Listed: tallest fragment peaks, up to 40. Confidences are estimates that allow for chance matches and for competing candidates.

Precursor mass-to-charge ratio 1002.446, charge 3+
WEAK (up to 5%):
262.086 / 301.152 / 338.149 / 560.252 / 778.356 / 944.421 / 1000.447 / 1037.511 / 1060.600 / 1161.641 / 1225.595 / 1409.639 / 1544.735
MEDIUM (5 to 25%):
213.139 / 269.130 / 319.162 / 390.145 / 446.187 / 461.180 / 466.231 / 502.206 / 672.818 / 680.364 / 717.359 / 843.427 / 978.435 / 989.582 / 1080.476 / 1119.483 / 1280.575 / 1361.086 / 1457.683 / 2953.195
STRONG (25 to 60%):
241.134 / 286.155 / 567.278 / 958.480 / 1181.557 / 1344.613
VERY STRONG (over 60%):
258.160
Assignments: 319.162 y3; 466.231 y4; 567.278 y5; 680.364 y6; 843.427 y7; 1037.511 y9; 1181.557 y11; 1344.613 y12; 672.818 y12^2; 1544.735 y14; 1000.447 y18^2; 1080.476 y19^2; 1409.639 y25^2; 286.155 b2; 446.187 b3; 301.152 y3-H2O; 258.160 a2; 262.086 internal C[Carbamidomethyl]T; 390.145 internal C[Carbamidomethyl]TQ; 461.180 internal C[Carbamidomethyl]TQA
Peptide candidates:
#1 WVC[Carbamidomethyl]TQAVC[Carbamidomethyl]HGTC[Carbamidomethyl]SIYGSGHYITFDGK as its M+1 isotope (90%)
PTMs: carbamidomethylation on C3, carbamidomethylation on C8 and carbamidomethylation on C12; Calculated mass: 3003.3102 Da; Bonds covered: 14 of 25; Source protein: Mucin-2 (MUC2, Q02817); Precursor neutral mass: 3004.316 Da (M+1 peak); Residues the ladder does not order: T4-V7, H9-C12, S13-I14, G16-S17, G18-H19, D24-K26

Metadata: Species: Homo sapiens. The sample: material: colon mucosa biopsy; clinical group: rheumatoid arthritis, gastrointestinal healthy; method: label-free LC-MS/MS, Q Exactive Plus, positive DDA. Protease for the digest: trypsin. Fragmented by HCD.